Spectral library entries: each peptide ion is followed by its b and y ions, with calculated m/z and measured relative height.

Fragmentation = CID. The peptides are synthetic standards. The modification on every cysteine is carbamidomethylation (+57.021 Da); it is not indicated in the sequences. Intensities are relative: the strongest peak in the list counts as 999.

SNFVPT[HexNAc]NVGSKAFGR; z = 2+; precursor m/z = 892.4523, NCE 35
<pre>
[349.151, 40] <b3>
[448.219, 20] <b4>
[668.846, 20] <y11^2>
[718.381, 20] <y12^2>
[722.394, 20] <y7>
[791.915, 999] <y13^2>
[1336.686, 90] <y11>
[1582.822, 20] <y13>
</pre>

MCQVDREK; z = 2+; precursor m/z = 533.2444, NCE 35
<pre>
[276.155, 101] <y2>
[292.078, 367] <b2>
[323.680, 13] <y5^2>
[387.709, 101] <y6^2>
[395.670, 76] <b6^2>
[420.137, 303] <b3>
[432.257, 835] <y3>
[460.192, 139] <b7^2>
[467.724, 999] <y7^2>
[519.205, 696] <b4>
[547.283, 329] <y4>
[634.232, 367] <b5>
[646.352, 531] <y5>
[774.410, 923] <y6>
[790.333, 139] <b6>
[919.376, 367] <b7>
[934.441, 89] <y7>
</pre>

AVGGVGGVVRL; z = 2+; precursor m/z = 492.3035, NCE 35
<pre>
[171.113, 70] <b2>
[228.134, 40] <b3>
[285.156, 150] <b4>
[288.203, 100] <y2>
[350.229, 10] <y7^2>
[378.740, 80] <y8^2>
[384.224, 340] <b5>
[387.271, 140] <y3>
[407.251, 170] <y9^2>
[426.756, 360] <b10^2>
[441.246, 90] <b6>
[456.785, 90] <y10^2>
[486.340, 40] <y4>
[543.361, 170] <y5>
[597.336, 70] <b8>
[600.383, 999] <y6>
[696.404, 70] <b9>
[699.451, 90] <y7>
[756.473, 380] <y8>
[813.494, 490] <y9>
[852.505, 30] <b10>
</pre>

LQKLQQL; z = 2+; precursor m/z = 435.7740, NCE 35
<pre>
[132.102, 31] <y1>
[242.150, 614] <b2>
[260.160, 166] <y2>
[306.197, 31] <b5^2>
[315.203, 62] <y5^2>
[370.245, 562] <b3>
[379.232, 187] <y6^2>
[388.219, 52] <y3>
[483.329, 104] <b4>
[501.303, 104] <y4>
[611.388, 281] <b5>
[629.398, 999] <y5>
[739.446, 125] <b6>
[757.457, 146] <y6>
</pre>

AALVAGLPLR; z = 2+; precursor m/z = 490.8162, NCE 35
<pre>
[175.119, 10] <y1>
[256.166, 170] <b3>
[313.703, 10] <y6^2>
[355.234, 380] <b4>
[363.237, 20] <y7^2>
[385.256, 420] <y3>
[419.779, 210] <y8^2>
[426.271, 719] <b5>
[455.298, 30] <y9^2>
[483.293, 120] <b6>
[498.340, 140] <y4>
[555.361, 999] <y5>
[596.377, 380] <b7>
[626.398, 709] <y6>
[725.467, 200] <y7>
[806.513, 20] <b9>
[838.551, 30] <y8>
</pre>

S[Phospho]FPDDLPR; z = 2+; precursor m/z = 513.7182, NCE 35
<pre>
[175.119, 70] <y1>
[272.172, 649] <y2>
[315.074, 300] <b2>
[356.685, 689] <y6^2>
[385.256, 200] <y3>
[412.127, 60] <b3>
[430.219, 20] <y7^2>
[500.283, 80] <y4>
[615.310, 60] <y5>
[642.181, 70] <b5>
[712.362, 999] <y6>
[755.265, 100] <b6>
[852.318, 10] <b7>
</pre>